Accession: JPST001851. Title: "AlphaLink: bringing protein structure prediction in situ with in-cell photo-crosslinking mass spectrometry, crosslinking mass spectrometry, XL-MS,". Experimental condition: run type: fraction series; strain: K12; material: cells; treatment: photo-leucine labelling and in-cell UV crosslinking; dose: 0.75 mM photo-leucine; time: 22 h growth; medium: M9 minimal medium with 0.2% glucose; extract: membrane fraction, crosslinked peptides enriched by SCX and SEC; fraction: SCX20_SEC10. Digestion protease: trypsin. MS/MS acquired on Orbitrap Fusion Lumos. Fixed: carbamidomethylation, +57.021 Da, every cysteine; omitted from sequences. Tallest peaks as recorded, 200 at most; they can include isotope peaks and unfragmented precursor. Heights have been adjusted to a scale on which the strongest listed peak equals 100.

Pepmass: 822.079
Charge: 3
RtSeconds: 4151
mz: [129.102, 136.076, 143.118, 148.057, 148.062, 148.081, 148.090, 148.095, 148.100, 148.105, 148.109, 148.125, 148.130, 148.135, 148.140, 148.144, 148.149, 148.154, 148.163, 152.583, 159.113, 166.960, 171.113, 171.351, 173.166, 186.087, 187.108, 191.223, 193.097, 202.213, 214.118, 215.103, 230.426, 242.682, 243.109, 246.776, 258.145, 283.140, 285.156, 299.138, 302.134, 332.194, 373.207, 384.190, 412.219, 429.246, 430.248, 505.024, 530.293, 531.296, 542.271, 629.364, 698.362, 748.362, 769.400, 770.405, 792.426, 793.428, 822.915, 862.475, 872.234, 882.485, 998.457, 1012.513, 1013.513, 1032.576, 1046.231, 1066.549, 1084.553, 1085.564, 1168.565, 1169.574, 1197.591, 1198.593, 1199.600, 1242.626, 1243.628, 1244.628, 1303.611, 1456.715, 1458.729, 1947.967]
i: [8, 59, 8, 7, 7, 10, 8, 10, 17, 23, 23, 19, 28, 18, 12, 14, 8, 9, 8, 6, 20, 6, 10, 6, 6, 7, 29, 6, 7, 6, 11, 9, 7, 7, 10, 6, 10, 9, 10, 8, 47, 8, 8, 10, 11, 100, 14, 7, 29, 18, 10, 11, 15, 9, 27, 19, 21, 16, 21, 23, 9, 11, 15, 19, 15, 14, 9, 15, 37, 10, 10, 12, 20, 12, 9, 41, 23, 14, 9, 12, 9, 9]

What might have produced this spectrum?
VKDQNYYSVAVNAGYYVTPNAK
P(correct): 0.99

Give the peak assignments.
129.102  y1-H2O
136.076  immonium Y
243.109  internal NAG
258.145  internal SVA
283.140  internal PNA
285.156  internal AVN
332.194  y3
384.190  internal TPNA
412.219  y4-NH3
429.246  y4
430.248  y4 M+1
530.293  y5
531.296  y5 M+1
629.364  y6
748.362  b6
792.426  y7
793.428  y7 M+1
998.457  b8
1012.513  y9
1013.513  y9 M+1
1168.565  b10
1169.574  b10 M+1
1197.591  y11
1198.593  y11 M+1
1199.600  y11 M+2